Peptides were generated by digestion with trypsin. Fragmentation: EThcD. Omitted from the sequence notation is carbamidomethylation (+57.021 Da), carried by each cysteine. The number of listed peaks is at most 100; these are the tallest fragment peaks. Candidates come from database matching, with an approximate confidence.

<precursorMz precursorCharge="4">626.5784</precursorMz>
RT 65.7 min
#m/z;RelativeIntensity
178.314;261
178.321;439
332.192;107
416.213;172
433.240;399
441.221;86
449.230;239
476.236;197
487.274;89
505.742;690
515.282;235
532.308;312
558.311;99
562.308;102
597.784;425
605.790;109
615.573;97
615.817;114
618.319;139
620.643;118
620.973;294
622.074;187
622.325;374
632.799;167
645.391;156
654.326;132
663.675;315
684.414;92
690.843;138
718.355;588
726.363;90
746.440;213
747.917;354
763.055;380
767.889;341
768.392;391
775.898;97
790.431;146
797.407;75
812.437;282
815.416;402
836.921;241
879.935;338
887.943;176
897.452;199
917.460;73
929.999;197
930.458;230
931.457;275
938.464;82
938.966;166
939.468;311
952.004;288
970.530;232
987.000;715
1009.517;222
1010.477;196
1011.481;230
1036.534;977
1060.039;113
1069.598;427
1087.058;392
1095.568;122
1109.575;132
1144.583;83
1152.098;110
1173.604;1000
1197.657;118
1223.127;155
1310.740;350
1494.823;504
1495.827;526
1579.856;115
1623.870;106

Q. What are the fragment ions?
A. 332.19 c3, 416.21 b4, 433.24 c4, 441.22 z8++, 449.23 y8++, 487.27 z4, 505.74 z9++, 515.28 b5, 532.31 c5, 562.31 b11++, 597.78 z11++, 605.79 y11++, 618.32 y5, 620.64 z18+++, 622.07 precursor-H2O++++, 622.33 precursor-NH3++++, 645.39 c6, 654.33 z12++, 663.68 y19+++, 690.84 y13++, 718.36 z14++, 726.36 y14++, 746.44 c7, 747.92 c15++, 763.06 z22+++, 767.89 z15++, 768.39 y22+++, 775.90 y15++, 797.41 y23+++, 812.44 c16++, 879.94 z17++, 887.94 y17++, 897.45 y8, 930.46 z18++, 938.46 y18++, 938.97 y18++ isotope, 939.47 y18++ 2nd isotope, 952.00 c19++, 970.53 c9, 987.00 z19++, 1009.52 c20++, 1010.48 z9, 1011.48 z9+H, 1036.53 z20++, 1060.04 c21++, 1069.60 c10, 1087.06 z21++, 1109.58 c22++, 1152.10 y22++, 1173.60 c23++, 1197.66 c12, 1310.74 c13, 1494.82 c15, 1495.83 c15 isotope, 1623.87 c16

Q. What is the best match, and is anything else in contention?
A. LSNTVLTSHVAGLSPEAAHDTVQR
Chance of being right: 0.99

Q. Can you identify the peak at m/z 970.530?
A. The identity of the m/z 970.530 peak is c9: the first 9 residues (LSNTVLTSH), charge 1+.

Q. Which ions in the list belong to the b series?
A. b4, b5 and b11.